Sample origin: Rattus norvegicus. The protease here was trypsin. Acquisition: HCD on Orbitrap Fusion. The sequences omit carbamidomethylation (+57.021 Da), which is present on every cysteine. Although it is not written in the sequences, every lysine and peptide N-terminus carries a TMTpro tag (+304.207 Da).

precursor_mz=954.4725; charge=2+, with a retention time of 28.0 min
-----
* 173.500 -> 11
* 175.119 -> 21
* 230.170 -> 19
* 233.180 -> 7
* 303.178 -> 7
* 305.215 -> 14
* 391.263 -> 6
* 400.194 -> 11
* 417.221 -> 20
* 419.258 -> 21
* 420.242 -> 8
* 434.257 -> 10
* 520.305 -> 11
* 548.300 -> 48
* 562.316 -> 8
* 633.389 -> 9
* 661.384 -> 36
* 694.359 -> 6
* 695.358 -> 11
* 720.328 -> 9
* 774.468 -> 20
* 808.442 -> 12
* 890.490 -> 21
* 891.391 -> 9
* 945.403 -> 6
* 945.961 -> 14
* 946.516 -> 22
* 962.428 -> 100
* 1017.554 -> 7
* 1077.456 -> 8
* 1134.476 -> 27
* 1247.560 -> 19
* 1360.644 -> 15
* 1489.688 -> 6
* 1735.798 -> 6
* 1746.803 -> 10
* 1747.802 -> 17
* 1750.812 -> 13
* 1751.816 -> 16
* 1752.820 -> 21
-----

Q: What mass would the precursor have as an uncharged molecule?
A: Taking the proton mass 1.00728 off the m/z and then multiplying by 2 gives 1906.930 Da.

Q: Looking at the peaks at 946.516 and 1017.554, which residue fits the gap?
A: Gap: 71.038 | Match: alanine (A) | Residue mass: 71.037

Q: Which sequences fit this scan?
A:
1. NELLGDAGNSSENQR | 99%

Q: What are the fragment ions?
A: y1 (175.119); y2 (303.178); y3 (417.221); y6 (720.328); y8 (891.391); y9 (962.428); y10 (1077.456); y11 (1134.476); y12 (1247.560); y13 (1360.644); y14 (1489.688); b1 (419.258); b2 (548.300); b3 (661.384); b4 (774.468); b6 (946.516); b7 (1017.554); y3-NH3 (400.194); y9-NH3 (945.403); a1 (391.263); a2 (520.305); a3 (633.389); precursor-NH3++ (945.961); intact tag (305.215)

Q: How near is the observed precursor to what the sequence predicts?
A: Error in ppm: 0.0 (calculated m/z 954.4725).